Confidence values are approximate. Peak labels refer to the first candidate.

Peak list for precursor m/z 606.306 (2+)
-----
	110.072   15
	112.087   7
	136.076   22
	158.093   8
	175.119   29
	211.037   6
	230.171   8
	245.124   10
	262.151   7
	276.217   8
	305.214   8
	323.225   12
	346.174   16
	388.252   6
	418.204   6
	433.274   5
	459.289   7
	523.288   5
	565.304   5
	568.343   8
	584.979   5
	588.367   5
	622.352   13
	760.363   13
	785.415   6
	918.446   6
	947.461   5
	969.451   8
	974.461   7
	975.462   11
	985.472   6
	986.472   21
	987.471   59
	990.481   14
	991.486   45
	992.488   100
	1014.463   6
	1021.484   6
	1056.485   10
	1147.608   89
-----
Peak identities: imm(R-NH3) (112.087) | imm(Y) (136.076) | y1-NH3 (158.093) | y1 (175.119) | y2-NH3 (245.124) | y2 (262.151) | intact tag (305.214) | y3-NH3 (346.174) | b2-CH4SO (459.289) | b2 (523.288) | b3-CH4SO (622.352) | y6 (760.363) | b4-CH4SO (785.415)
Possible peptides: {"(+304.21)-M(+15.99)AYYTSR": 0.98}
PTMs: a TMTpro tag on the N-terminus and oxidation on M1
Formula: C47[13C]7H83N11[15N]2O16S
Calculated monoisotopic mass: 1210.5977 Da
Intensity explained: 24%
Bonds covered: 4 of 6
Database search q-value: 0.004
Protein's organism: Homo sapiens

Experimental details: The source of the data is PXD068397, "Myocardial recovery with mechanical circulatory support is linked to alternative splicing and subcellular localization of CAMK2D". Organism(s): Homo sapiens. Protein digestion was performed with trypsin. The data come from Q Exactive HF-X. Fragment peaks have been charge-reduced to 1+ wherever their charge could be determined.